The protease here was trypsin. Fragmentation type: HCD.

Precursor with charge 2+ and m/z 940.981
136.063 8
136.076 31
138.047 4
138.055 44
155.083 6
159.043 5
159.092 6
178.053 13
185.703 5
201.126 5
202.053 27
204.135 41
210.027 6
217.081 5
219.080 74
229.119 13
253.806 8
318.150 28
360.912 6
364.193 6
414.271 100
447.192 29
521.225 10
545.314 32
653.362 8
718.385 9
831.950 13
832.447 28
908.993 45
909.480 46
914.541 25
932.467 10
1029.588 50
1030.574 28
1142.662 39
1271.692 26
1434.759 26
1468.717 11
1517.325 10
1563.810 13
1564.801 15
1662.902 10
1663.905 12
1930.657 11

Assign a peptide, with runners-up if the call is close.
AM(ox)VEYEIDLQKMPLGK (high, 99%)

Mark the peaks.
136.076 [imm Y], 155.083 [b2-CH4SO], 201.126 [int. VE-CO], 204.135 [y2], 219.080 [b2], 229.119 [int. VE], 318.150 [b3], 414.271 [y4], 447.192 [b4], 521.225 [int. VEYE], 545.314 [y5], 831.950 [y14(2+)], 914.541 [y8], 932.467 [p-NH3(2+)], 1029.588 [y9], 1142.662 [y10], 1271.692 [y11], 1434.759 [y12], 1563.810 [y13], 1564.801 [y13 isotope], 1662.902 [y14], 1663.905 [y14 isotope]

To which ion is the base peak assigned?
The peak at m/z 414.271 is y4: the last 4 residues (PLGK), charge 1+.

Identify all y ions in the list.
y2, y4, y5, y8, y9, y10, y11, y12, y13 and y14.